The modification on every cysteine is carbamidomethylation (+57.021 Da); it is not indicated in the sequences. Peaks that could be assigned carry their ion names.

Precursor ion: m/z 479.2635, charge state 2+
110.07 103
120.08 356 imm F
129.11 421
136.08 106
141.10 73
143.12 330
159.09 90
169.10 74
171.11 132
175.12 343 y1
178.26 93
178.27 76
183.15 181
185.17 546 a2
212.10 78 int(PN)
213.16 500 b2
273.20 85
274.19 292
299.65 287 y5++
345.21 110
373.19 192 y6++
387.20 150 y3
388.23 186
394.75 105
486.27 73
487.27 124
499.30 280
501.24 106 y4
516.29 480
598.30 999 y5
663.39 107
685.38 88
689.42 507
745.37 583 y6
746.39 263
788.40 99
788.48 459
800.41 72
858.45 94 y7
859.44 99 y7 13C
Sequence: VLFPNPDR
Match probability: 99%
PTMs: none
Explained intensity: 46%
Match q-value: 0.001
Protein match: Probable protein secretion protein, HlyD family (RHE_CH03411, Q2K4R8)
Species: Rhizobium etli
Precursor neutral mass: 956.512 Da
Residues whose order the peaks leave open: P6-D7

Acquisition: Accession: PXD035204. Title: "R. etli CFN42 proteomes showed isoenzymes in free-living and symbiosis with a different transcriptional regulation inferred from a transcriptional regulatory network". Species: Rhizobium etli CFN 42. Digested with trypsin. Tandem mass spectra were obtained on LTQ by means of HCD fragmentation.